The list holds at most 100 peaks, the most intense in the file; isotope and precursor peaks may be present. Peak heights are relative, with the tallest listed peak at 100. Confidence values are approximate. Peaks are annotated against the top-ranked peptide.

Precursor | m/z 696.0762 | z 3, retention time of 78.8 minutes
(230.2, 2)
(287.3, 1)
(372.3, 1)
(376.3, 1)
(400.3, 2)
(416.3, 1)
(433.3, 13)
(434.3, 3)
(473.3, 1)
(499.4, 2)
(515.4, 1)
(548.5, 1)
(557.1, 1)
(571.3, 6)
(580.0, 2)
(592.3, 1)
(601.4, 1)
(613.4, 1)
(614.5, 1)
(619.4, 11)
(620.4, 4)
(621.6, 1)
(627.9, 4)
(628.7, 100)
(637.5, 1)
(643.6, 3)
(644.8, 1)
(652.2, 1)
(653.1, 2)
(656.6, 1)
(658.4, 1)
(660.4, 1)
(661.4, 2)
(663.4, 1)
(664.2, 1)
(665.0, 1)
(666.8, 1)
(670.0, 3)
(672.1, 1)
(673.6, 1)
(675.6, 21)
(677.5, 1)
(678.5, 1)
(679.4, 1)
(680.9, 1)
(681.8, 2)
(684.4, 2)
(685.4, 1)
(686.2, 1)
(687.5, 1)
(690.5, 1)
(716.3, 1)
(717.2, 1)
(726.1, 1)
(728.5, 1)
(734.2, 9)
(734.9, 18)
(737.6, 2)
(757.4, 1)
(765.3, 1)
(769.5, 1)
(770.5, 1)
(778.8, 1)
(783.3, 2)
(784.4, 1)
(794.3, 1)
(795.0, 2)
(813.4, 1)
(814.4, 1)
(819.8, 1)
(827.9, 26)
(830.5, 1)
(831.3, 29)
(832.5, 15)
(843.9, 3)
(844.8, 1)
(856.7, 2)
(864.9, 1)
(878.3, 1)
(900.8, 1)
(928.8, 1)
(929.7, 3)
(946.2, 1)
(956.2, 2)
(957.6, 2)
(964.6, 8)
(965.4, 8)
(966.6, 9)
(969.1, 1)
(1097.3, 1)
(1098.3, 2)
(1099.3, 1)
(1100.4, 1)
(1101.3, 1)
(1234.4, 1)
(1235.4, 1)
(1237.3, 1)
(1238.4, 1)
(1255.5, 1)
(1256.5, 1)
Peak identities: y2 433.3 | y4 619.4 | y6 831.3 | y12^2 843.9 | b2 400.3 | b5 684.4 | b7^2 571.3 | b8^2 628.7 | b10^2 734.9 | b12^2 827.9 | y2+i 434.3 | y4+i 620.4 | b5+i 685.4 | y6+i 832.5
Plausible peptides:
  (+229.16)-GIVNAVK(+229.16)DPDAN(+0.98)GK(+229.16), 0.99
Molecular formula: C83[13C]12H159N20[15N]3O28 | Error: +1.4 ppm | Cleavages seen: 6 of 13 | Source protein: NADH dehydrogenase [ubiquinone] 1 alpha subcomplex subunit 9, mitochondrial (NDUFA9, Q16795) | Location: 248-261 | Protein's organism: Homo sapiens | Order not fixed by the main ion series: G1-I2, V3-A5, V6-K7, P9-D10, A11-N12, G13-K14

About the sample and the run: The origin of the sample is Homo sapiens. Peptides were generated by digestion with trypsin. Acquisition: CID on Orbitrap Fusion. Fragment m/z values are accurate only to about 0.5.